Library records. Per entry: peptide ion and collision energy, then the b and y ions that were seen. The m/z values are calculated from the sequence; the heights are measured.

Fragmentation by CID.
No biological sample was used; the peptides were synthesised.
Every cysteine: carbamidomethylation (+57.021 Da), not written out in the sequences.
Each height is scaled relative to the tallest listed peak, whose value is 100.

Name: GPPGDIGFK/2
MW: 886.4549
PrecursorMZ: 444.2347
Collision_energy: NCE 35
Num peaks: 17
147.113 1 y1
155.081 15 b2
252.134 3 b3
290.160 1 y5^2
294.181 1 y2
309.156 1 b4
351.203 2 y3
367.198 11 y7^2
415.724 3 y8^2
424.183 6 b5
464.287 6 y4
537.267 1 b6
579.314 1 y5
594.288 1 b7
636.335 9 y6
733.388 100 y7
741.357 1 b8

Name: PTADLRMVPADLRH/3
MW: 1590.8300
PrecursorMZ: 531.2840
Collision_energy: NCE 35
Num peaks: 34
156.077 9 y1
199.108 8 b2
213.135 1 y3^2
270.145 4 b3
306.167 1 y5^2
312.178 2 y2
327.682 5 b6^2
354.693 25 y6^2
385.172 34 b4
393.202 18 b7^2
404.227 2 y7^2
425.262 48 y3
442.737 43 b8^2
469.747 1 y8^2
491.263 11 b9^2
498.256 5 b5
526.781 1 b10^2
540.289 11 y4
547.798 2 y9^2
584.295 33 b11^2
604.340 100 y10^2
611.326 6 y5
654.357 3 b6
661.854 14 y11^2
697.372 84 y12^2
708.379 60 y6
747.896 49 y13^2
785.397 8 b7
807.447 1 y7
884.466 25 b8
938.488 1 y8
1052.556 1 b10
1167.583 1 b11
1207.673 1 y10

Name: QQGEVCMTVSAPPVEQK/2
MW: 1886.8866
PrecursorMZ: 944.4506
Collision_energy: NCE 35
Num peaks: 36
275.171 1 y2
314.146 1 b3
404.214 3 y3
428.232 1 y8^2
443.188 1 b4
477.766 1 y9^2
503.282 1 y4
528.290 1 y10^2
542.257 3 b5
593.810 1 y11^2
600.335 4 y5
697.388 100 y6
702.288 1 b6
723.360 1 y13^2
768.425 14 y7
787.881 1 y14^2
816.392 5 y15^2
833.328 2 b7
855.457 35 y8
880.421 3 y16^2
934.376 2 b8
954.525 8 y9
1033.444 7 b9
1055.573 12 y10
1120.476 3 b10
1186.614 6 y11
1191.513 15 b11
1288.566 1 b12
1346.644 13 y12
1385.619 1 b13
1445.713 5 y13
1484.687 3 b14
1574.755 1 y14
1613.730 2 b15
1631.777 3 y15
1741.788 1 b16

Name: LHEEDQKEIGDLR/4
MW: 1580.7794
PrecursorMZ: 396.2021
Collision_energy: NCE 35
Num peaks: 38
144.605 6 y2^2
175.119 16 y1
202.119 19 y3^2
230.629 36 y4^2
251.150 4 b2
255.121 5 b4^2
277.496 1 y7^3
287.171 7 y5^2
288.203 94 y2
312.635 25 b5^2
320.182 9 y8^3
337.158 5 b8^3
358.524 3 y9^3
376.664 17 b6^2
380.193 15 b3
403.230 49 y3
415.740 25 y7^2
432.202 32 b11^3
440.712 5 b7^2
444.553 4 y11^3
460.251 77 y4
469.897 4 b12^3
479.769 24 y8^2
490.239 4 y12^3
505.233 100 b8^2
509.235 7 b4
537.283 16 y9^2
561.775 47 b9^2
573.336 3 y5
590.286 29 b10^2
624.262 7 b5
647.799 9 b11^2
666.326 1 y11^2
702.378 1 y6
704.341 1 b12^2
752.321 2 b6
880.416 3 b7
1009.458 1 b8

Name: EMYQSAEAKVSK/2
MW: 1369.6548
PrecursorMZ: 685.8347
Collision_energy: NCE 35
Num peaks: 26
234.145 12 y2
261.090 7 b2
333.213 17 y3
410.232 1 y8^2
424.154 5 b3
461.308 14 y4
474.261 1 y9^2
532.345 38 y5
552.212 3 b4
555.793 55 y10^2
569.266 2 b10^2
612.782 4 b11^2
621.313 27 y11^2
639.244 6 b5
661.388 32 y6
710.281 4 b6
732.425 37 y7
819.457 100 y8
839.324 6 b7
910.361 10 b8
947.516 38 y9
1038.456 9 b9
1110.579 28 y10
1137.525 25 b10
1224.557 10 b11
1241.620 2 y11

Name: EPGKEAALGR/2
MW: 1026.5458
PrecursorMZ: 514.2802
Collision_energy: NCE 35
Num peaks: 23
175.119 3 y1
227.103 2 b2
232.140 7 y2
244.153 4 y5^2
271.134 1 b5^2
284.124 1 b3
342.172 1 b7^2
345.224 5 y3
372.722 3 y7^2
401.233 33 y8^2
412.219 4 b4
416.262 10 y4
427.224 3 b9^2
449.759 100 y9^2
487.299 27 y5
612.299 4 b6
616.341 26 y6
683.336 2 b7
744.436 2 y7
796.420 1 b8
801.458 5 y8
853.441 2 b9
898.510 1 y9